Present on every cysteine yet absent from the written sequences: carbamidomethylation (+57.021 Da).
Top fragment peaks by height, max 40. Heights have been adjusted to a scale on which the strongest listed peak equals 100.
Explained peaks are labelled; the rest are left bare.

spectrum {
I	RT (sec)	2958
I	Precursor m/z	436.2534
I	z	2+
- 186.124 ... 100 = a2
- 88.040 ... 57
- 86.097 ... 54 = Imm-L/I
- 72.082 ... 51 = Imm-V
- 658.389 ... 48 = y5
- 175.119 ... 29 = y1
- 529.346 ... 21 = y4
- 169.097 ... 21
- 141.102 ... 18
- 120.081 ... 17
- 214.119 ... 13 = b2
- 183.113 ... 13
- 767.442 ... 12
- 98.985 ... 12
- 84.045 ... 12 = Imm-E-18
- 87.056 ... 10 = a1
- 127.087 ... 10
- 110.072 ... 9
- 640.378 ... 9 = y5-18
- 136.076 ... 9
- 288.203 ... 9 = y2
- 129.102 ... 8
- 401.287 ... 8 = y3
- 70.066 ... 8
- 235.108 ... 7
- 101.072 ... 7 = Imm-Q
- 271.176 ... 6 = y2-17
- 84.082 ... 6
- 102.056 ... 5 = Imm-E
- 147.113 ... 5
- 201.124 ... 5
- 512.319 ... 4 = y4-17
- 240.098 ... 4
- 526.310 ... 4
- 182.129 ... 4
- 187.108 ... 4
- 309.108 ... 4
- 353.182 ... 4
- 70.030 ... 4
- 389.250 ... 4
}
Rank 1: NVEQLIR
Certainty: confident
Also possible: n/a
Modifications: none
Elemental formula: C37H66N12O12
Precursor error: -0.1 ppm
Share of listed intensity explained: 61%
Bonds covered: 5 of 6
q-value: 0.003
Measured neutral mass: 870.492 Da
Residues the ladder does not order: N1-V2

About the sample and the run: Digestion: trypsin. The spectra were recorded on Q Exactive.